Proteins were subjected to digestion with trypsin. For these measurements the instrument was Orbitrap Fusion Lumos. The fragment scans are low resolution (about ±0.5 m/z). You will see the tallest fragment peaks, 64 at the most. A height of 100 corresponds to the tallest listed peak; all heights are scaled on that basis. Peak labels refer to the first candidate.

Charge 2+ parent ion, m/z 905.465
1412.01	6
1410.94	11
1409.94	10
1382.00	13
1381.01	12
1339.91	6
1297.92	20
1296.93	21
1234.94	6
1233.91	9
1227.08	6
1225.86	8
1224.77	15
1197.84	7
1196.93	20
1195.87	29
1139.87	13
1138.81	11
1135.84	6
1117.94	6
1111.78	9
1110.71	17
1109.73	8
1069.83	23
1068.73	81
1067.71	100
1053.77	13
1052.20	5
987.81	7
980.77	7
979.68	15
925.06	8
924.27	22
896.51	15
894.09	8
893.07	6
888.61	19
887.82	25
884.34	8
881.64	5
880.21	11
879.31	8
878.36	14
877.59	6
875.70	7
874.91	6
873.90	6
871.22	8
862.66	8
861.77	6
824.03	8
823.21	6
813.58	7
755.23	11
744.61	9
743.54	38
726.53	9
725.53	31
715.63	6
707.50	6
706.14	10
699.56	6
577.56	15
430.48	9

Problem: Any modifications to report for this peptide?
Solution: Affirmative: oxidation on M13.

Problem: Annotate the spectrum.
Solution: {"430.48": "y4", "577.56": "y5 +M[Oxidation]", "1067.71": "y9", "1138.81": "y10 +A", "1195.87": "y11 +G", "1296.93": "y12 +T", "1409.94": "y13 +L", "755.23": "y14 2+ +V", "743.54": "b8", "987.81": "b10 +PF", "1233.91": "b12 +FV", "1381.01": "b13 +M[Oxidation]", "725.53": "b8-H2O", "715.63": "a8", "896.51": "precursor-H2O 2+", "726.53": "b8-H2O isotope", "744.61": "b8 isotope", "1068.73": "y9 isotope", "1196.93": "y11 isotope", "1234.94": "b12 isotope", "1297.92": "y12 isotope"}

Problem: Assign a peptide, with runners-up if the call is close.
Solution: DSVVLTGAPFFVM[Oxidation]PTGR (99%)

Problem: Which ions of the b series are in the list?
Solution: b8, b10, b12 and b13.